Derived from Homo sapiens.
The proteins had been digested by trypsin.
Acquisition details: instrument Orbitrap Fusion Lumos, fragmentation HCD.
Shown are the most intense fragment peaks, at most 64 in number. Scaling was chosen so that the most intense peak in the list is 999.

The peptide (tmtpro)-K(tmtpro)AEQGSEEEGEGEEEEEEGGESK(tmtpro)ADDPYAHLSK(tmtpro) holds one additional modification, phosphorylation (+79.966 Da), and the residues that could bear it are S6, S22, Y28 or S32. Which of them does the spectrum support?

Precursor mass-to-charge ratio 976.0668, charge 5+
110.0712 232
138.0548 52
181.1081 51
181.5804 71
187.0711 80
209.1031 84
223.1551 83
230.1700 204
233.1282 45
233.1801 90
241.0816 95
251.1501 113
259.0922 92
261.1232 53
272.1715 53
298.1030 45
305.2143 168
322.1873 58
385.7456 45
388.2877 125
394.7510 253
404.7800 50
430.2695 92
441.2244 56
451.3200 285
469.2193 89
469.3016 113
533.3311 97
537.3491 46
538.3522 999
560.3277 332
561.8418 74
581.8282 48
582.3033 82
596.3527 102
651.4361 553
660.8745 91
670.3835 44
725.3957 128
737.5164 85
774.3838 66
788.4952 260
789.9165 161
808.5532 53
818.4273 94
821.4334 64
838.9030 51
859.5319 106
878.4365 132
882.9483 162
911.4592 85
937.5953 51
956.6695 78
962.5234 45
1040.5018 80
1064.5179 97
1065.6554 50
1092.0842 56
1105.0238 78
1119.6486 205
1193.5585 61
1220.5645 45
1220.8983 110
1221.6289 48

b8^2 at 774.3838, b9^2 at 838.9030 and y15^2 at 1092.0842: consistent with S6, not with S22. S6, not Y28, is consistent with y7^2 at 560.3277, b8^2 at 774.3838 and y7 at 1119.6486. With the modification on S6 there is a fit to y2 at 538.3522, y7^2 at 560.3277 and y3 at 651.4361; with it on S32 there is not. Site assignment: S6 ((tmtpro)-K(tmtpro)AEQGS(ph)EEEGEGEEEEEEGGESK(tmtpro)ADDPYAHLSK(tmtpro)).

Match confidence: high
Explained peaks:
| m/z | ion |
|---|---|
| 110.0712 | imm(H) |
| 181.1081 | int. AH-28 |
| 187.0711 | int. EG |
| 209.1031 | int. AH |
| 223.1551 | int. HL-28 |
| 233.1282 | int. PY-28 |
| 241.0816 | int. EE-18 |
| 251.1501 | int. HL |
| 259.0922 | int. EE |
| 261.1232 | int. PY |
| 305.2143 | cleaved tag |
| 322.1873 | int. AHL |
| 385.7456 | y4-18^2 |
| 394.7510 | y4^2 |
| 404.7800 | b2^2 |
| 430.2695 | y5^2 |
| 451.3200 | y1 |
| 469.2193 | int. PYAH |
| 469.3016 | b3^2 |
| 533.3311 | b4^2 |
| 538.3522 | y2 |
| 560.3277 | y7^2 |
| 561.8418 | b5^2 |
| 582.3033 | int. PYAHL |
| 596.3527 | b6-98^2 |
| 651.4361 | y3 |
| 660.8745 | b7-98^2 |
| 725.3957 | b8-98^2 |
| 737.5164 | b1 |
| 774.3838 | b8^2 |
| 788.4952 | y4 |
| 789.9165 | b9-98^2 |
| 808.5532 | b2 |
| 818.4273 | b10-98^2 |
| 838.9030 | b9^2 |
| 859.5319 | y5 |
| 882.9483 | b11-98^2 |
| 911.4592 | b12-98^2 |
| 937.5953 | b3 |
| 1040.5018 | b14-98^2 |
| 1065.6554 | b4 |
| 1092.0842 | y15^2 |
| 1105.0238 | b15-98^2 |
| 1119.6486 | y7 |